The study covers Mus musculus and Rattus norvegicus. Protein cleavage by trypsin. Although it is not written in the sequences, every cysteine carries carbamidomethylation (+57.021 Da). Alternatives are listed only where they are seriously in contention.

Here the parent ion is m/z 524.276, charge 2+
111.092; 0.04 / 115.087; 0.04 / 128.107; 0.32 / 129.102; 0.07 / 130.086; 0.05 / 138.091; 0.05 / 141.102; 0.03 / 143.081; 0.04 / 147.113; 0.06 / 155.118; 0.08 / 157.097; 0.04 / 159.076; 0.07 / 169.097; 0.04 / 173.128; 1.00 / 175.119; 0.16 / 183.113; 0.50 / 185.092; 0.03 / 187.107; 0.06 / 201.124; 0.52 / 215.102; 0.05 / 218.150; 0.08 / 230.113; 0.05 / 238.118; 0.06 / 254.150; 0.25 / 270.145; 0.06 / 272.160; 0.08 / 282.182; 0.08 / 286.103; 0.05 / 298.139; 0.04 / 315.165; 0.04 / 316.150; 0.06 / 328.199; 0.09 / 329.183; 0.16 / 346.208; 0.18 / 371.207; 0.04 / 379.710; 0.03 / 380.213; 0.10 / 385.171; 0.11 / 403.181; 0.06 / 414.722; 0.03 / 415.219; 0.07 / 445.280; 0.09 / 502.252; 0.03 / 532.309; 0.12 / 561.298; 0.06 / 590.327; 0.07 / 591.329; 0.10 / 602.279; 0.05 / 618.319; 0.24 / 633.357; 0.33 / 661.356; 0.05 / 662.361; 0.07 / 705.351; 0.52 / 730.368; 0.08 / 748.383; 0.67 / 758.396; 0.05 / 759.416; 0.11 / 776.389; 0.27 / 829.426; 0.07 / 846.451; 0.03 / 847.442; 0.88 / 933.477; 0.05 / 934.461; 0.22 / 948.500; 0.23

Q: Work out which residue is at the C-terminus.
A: That is arginine (R).

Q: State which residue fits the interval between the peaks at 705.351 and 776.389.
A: The distance between the peaks is 71.038, which fits the residue mass of alanine (A), 71.037.

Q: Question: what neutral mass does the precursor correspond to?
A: 1046.537 Da, calculated as (m/z − 1.00728) × 2.

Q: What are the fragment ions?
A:
y1	175.12
y5	561.30
y6	618.32
y7	705.35
y8	776.39
y10	934.46
b2	201.12
b3	272.16
b9	758.40
b2-H2O	183.11
b3-H2O	254.15
a2	173.13
internal AA-CO	115.09
internal AA	143.08
internal SA	159.08
internal SAA	230.11
internal GGTL	329.18

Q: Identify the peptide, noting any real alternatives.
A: LSAASGGTLDR, 99%

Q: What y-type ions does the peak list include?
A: y1, y5, y6, y7, y8 and y10.

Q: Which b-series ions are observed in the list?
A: b2, b3 and b9.